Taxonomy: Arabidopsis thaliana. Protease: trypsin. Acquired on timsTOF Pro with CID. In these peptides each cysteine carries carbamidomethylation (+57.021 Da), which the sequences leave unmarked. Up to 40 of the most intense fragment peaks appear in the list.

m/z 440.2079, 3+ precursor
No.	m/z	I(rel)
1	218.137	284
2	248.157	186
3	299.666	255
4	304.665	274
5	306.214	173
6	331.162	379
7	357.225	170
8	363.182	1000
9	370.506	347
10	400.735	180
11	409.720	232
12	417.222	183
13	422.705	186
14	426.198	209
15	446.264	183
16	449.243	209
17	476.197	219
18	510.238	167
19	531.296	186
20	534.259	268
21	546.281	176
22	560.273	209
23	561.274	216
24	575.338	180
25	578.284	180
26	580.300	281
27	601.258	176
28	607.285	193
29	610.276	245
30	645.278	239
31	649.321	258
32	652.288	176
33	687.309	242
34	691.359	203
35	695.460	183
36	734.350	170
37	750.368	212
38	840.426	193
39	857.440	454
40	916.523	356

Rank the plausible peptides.
DKHSCIENSTK
Confidence in the match: secure
Alternatives: none found

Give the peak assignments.
248.157 = y2, 449.243 = y4, 578.284 = y5, 691.359 = y6, 426.198 = y7^2, 560.273 = y5-18, 363.182 = b3-18